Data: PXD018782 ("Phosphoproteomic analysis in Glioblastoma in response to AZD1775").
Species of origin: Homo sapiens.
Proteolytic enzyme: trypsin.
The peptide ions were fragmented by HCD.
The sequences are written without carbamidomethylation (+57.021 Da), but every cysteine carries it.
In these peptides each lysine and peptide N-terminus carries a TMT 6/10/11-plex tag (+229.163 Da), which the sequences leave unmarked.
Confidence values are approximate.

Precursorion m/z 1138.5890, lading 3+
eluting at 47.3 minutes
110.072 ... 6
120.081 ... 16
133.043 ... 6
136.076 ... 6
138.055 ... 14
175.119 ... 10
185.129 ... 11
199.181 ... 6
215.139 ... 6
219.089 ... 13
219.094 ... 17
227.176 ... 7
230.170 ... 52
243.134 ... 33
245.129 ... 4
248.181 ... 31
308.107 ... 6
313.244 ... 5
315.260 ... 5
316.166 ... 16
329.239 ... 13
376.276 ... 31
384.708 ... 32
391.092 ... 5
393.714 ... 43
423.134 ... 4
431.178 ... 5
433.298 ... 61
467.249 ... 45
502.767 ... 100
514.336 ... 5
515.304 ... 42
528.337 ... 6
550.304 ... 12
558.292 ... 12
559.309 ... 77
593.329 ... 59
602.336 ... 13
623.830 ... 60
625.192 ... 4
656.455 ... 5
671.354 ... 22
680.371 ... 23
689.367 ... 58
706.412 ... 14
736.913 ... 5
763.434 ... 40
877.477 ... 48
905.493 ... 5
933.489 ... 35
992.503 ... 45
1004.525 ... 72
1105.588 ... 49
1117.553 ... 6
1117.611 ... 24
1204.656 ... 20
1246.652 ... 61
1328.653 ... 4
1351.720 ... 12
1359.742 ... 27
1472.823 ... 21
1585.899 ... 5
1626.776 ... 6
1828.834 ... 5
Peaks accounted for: y1 (376.276), y2 (433.298), y3 (593.329), y4 (706.412), y5 (763.434), y6 (877.477), y7 (992.503), y8 (1105.588), y9 (1204.656), y10 (1351.720), y12 (1626.776), y14 (1828.834), b1 (329.239), b3 (515.304), b4 (602.336), b5 (689.367), b7 (933.489), b8 (1004.525), b9 (1117.611), b10 (1246.652), b11 (1359.742), b12 (1472.823), b13 (1585.899), b5-H2O (671.354), a7 (905.493), AL internal (185.129), LL-CO internal (199.181), LE-CO internal (215.139), LL internal (227.176), LE internal (243.134), PF internal (245.129), CF internal (308.107), PFA internal (316.166), DDC internal (391.092), DCF internal (423.134), ISDD internal (431.178), PFALE internal (558.292), imm F (120.081), imm C(cam) (133.043), cleaved tag (230.170)
Possible sequences:
  VADSSPFALELLISDDCFVLDNGLCGK | 0.99
Modifications: only the fixed ones
Calculated monoisotopic mass: 3412.7300 Da
Explained intensity: 65%
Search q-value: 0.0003
Residues the ladder does not order: A2-D3, P6-F7, S14-D15, D16-C17